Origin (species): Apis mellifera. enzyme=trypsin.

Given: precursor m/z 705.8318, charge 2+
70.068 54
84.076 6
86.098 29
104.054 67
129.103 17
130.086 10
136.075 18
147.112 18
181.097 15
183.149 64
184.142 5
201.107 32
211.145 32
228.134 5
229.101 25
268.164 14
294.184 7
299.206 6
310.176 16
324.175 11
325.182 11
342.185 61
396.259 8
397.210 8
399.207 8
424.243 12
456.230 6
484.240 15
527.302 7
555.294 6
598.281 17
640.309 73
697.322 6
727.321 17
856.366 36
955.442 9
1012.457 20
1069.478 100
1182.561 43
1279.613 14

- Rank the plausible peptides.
  MPLGGVEENSSYK
Confidence: 99%
Runners-up: none close

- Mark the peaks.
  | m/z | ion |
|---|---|
| 147.112 | y1 |
| 310.176 | y2 |
| 397.210 | y3 |
| 484.240 | y4 |
| 598.281 | y5 |
| 727.321 | y6 |
| 856.366 | y7 |
| 955.442 | y8 |
| 1012.457 | y9 |
| 1069.478 | y10 |
| 1182.561 | y11 |
| 1279.613 | y12 |
| 640.309 | y12^2 |
| 229.101 | b2 |
| 342.185 | b3 |
| 399.207 | b4 |
| 456.230 | b5 |
| 555.294 | b6 |
| 129.103 | y1-H2O |
| 130.086 | y1-NH3 |
| 324.175 | b3-H2O |
| 201.107 | a2 |
| 527.302 | a6 |
| 697.322 | precursor-NH3^2 |
| 183.149 | PL-CO internal |
| 211.145 | PL internal |
| 228.134 | LGG internal |
| 268.164 | PLG internal |
| 325.182 | PLGG internal |
| 86.098 | immonium L/I |
| 104.054 | immonium M |
| 136.075 | immonium Y |

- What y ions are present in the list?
  y1, y2, y3, y4, y5, y6, y7, y8, y9, y10, y11 and y12.

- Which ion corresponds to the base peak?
  m/z 1069.478: y10, the last 10 residues (GGVEENSSYK), charge 1+.

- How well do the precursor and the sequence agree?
  Using the theoretical m/z of 705.8321, one obtains an error of -0.4 ppm.

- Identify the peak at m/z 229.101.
  m/z 229.101, ion b2, the first 2 residues (MP), charge 1+.